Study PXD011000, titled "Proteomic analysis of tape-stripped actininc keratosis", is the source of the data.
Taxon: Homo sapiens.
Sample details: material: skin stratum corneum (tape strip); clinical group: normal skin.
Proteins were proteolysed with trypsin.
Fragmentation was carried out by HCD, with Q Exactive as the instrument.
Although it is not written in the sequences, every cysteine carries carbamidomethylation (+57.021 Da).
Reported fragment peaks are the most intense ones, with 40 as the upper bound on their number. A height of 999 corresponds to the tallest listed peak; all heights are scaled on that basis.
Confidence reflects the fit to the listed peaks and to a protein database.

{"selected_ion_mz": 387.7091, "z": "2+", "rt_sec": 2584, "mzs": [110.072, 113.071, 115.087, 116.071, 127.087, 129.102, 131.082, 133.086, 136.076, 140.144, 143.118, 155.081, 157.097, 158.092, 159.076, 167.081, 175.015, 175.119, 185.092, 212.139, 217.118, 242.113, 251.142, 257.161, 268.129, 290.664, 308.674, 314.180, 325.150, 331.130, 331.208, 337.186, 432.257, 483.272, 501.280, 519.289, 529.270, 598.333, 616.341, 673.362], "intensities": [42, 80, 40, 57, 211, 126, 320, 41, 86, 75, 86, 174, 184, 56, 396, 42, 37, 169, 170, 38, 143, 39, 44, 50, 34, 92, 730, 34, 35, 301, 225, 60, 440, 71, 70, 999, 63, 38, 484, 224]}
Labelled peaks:
* 127.09 = GP-CO internal
* 129.10 = GV-CO internal
* 131.08 = a2
* 155.08 = GP internal
* 157.10 = GV internal
* 158.09 = y1-NH3
* 159.08 = b2
* 167.08 = PS-H2O internal
* 175.12 = y1
* 185.09 = PS internal
* 242.11 = GPS internal
* 251.14 = y5-H2O 2+
* 257.16 = y2-NH3
* 308.67 = y6 2+
* 314.18 = y3-NH3
* 325.15 = b4-H2O
* 331.21 = y3
* 337.19 = y7 2+
* 432.26 = y4
* 501.28 = y5-H2O
* 519.29 = y5
* 598.33 = y6-H2O
* 616.34 = y6
* 673.36 = y7
Suggested sequence: TGPSTGVR 99%
Mods: none | Elemental formula: C31H55N11O12 | Calculated mass: 773.4032 Da | Precursor mass error: +0.6 ppm | Bonds covered: 6 of 7 | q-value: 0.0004 | From protein: Filaggrin (FLG, P20930) | Protein's organism: Homo sapiens | Peptide ends: one end was not made by the enzyme | Order taken from the database: G6-V7